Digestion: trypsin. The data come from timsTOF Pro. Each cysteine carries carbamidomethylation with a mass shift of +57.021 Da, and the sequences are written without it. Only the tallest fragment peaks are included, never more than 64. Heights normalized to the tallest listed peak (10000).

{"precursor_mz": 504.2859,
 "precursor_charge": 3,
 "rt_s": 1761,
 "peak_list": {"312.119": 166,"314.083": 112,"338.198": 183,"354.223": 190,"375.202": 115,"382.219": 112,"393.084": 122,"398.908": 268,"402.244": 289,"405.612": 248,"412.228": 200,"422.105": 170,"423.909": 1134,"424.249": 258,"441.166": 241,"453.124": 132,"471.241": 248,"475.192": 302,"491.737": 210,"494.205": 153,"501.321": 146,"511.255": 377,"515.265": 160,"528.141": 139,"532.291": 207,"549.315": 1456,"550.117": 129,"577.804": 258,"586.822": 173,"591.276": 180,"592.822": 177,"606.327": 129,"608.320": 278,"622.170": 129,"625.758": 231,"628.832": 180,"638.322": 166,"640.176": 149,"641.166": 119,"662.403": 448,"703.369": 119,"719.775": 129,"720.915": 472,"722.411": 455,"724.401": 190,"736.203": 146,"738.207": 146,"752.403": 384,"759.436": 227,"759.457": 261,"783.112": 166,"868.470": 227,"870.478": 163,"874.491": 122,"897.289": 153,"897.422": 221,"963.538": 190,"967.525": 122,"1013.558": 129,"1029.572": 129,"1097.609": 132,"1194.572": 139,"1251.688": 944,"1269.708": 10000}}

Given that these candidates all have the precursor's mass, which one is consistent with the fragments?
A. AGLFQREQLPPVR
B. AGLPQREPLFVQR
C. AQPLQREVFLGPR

Answer: B

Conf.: 99%
Matched peaks:
- 375.202: internal-FVQ
- 382.219: internal-PQR
- 402.244: y_3
- 423.909: y_10 3+
- 532.291: y_4-NH3
- 549.315: y_4
- 586.822: y_9 2+
- 606.327: b_6-NH3
- 608.320: internal-PQREP
- 662.403: y_5
- 752.403: b_7
- 759.457: y_6
- 870.478: y_7-H2O
- 1251.688: y_10-H2O
- 1269.708: y_10